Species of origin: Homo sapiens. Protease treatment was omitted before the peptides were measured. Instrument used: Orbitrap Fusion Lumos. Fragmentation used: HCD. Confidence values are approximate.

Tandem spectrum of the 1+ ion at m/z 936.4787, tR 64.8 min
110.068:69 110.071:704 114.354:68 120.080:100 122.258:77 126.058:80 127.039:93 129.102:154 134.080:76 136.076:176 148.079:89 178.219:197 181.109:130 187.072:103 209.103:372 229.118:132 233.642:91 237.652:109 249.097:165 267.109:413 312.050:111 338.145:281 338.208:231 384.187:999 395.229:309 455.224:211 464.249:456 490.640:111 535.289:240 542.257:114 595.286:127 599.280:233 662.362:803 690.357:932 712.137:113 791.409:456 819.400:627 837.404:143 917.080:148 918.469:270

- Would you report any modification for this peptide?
  Yes - cyclisation to pyroglutamate on the N-terminus.

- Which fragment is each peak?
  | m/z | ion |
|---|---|
| 384.187 | y3 |
| 690.357 | b7 |
| 662.362 | a7 |
| 110.071 | immonium H |
| 819.400 | b8 |
| 791.409 | a8 |
| 464.249 | b5-H2O |
| 267.109 | int. HE |
| 209.103 | int. AH |
| 395.229 | b4 |
| 338.145 | int. AHE |
| 918.469 | precursor-H2O |
| 535.289 | b6-H2O |
| 599.280 | y6 |
| 338.208 | b3 |
| 455.224 | y4 |
| 249.097 | int. HE-H2O |
| 229.118 | y2-H2O |
| 181.109 | int. AH-CO |
| 542.257 | y5 |

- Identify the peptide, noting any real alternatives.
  {"[Gln->pyro-Glu]-QLLGSAHEV": 0.99}

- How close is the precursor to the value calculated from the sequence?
  The mass error is +0.2 ppm, as the calculated m/z is 936.4785.

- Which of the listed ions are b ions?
  b3, b4, b7 and b8.

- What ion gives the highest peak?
  Ion: y3. m/z: 384.187. Corresponds to the last 3 residues (HEV), charge 1+.